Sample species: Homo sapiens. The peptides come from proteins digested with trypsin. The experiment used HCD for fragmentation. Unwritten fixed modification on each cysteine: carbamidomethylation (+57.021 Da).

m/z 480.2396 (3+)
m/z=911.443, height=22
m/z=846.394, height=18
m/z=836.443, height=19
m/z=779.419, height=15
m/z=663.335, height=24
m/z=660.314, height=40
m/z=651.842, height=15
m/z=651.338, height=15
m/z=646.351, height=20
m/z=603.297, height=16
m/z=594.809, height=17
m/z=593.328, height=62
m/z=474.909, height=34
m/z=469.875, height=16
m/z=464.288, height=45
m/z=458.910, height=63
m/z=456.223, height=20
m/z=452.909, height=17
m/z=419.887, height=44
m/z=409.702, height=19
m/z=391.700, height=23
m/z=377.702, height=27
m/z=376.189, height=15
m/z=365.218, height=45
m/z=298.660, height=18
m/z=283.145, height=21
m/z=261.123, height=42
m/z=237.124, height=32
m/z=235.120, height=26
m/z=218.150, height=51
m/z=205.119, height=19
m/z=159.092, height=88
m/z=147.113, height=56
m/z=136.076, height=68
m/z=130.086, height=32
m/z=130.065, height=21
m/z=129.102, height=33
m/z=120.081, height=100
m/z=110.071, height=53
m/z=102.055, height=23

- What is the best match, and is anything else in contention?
  M[+15.9949]GRLEGWEVFAK (prob. 90%)

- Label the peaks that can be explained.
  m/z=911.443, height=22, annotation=b8-64
m/z=846.394, height=18, annotation=b7
m/z=836.443, height=19, annotation=y7
m/z=779.419, height=15, annotation=y6
m/z=663.335, height=24, annotation=unknown
m/z=660.314, height=40, annotation=b6
m/z=651.842, height=15, annotation=unknown
m/z=651.338, height=15, annotation=unknown
m/z=646.351, height=20, annotation=y11^2+
m/z=603.297, height=16, annotation=b5
m/z=594.809, height=17, annotation=unknown
m/z=593.328, height=62, annotation=y5
m/z=474.909, height=34, annotation=unknown
m/z=469.875, height=16, annotation=unknown
m/z=464.288, height=45, annotation=y4
m/z=458.910, height=63, annotation=precursor-64^3+
m/z=456.223, height=20, annotation=unknown
m/z=452.909, height=17, annotation=unknown
m/z=419.887, height=44, annotation=unknown
m/z=409.702, height=19, annotation=unknown
m/z=391.700, height=23, annotation=unknown
m/z=377.702, height=27, annotation=unknown
m/z=376.189, height=15, annotation=EVF internal
m/z=365.218, height=45, annotation=y3
m/z=298.660, height=18, annotation=unknown
m/z=283.145, height=21, annotation=unknown
m/z=261.123, height=42, annotation=unknown
m/z=237.124, height=32, annotation=unknown
m/z=235.120, height=26, annotation=unknown
m/z=218.150, height=51, annotation=y2
m/z=205.119, height=19, annotation=unknown
m/z=159.092, height=88, annotation=W immonium
m/z=147.113, height=56, annotation=y1
m/z=136.076, height=68, annotation=unknown
m/z=130.086, height=32, annotation=y1-17
m/z=130.065, height=21, annotation=unknown
m/z=129.102, height=33, annotation=y1-18
m/z=120.081, height=100, annotation=F immonium
m/z=110.071, height=53, annotation=unknown
m/z=102.055, height=23, annotation=E immonium

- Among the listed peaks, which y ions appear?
  y1, y2, y3, y4, y5, y6, y7 and y11.